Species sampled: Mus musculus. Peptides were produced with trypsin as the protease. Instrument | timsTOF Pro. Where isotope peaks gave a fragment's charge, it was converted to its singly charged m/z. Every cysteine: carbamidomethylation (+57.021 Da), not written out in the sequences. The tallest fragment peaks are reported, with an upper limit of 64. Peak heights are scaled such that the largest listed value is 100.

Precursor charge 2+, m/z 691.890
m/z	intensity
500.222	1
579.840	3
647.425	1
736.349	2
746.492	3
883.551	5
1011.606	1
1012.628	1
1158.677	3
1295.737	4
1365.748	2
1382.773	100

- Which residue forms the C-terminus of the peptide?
  R (arginine).

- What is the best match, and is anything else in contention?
  * SHFQHVFIIVR (prob. 99%)

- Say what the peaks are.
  [(1382.773, "precursor"), (883.551, "y7"), (1295.737, "y10"), (1158.677, "y9"), (746.492, "y6"), (579.840, "y9²⁺"), (736.349, "b6"), (500.222, "b4"), (1011.606, "y8"), (647.425, "y5")]

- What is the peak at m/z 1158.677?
  The m/z 1158.677 peak is y9, meaning the last 9 residues (FQHVFIIVR), charge 1+.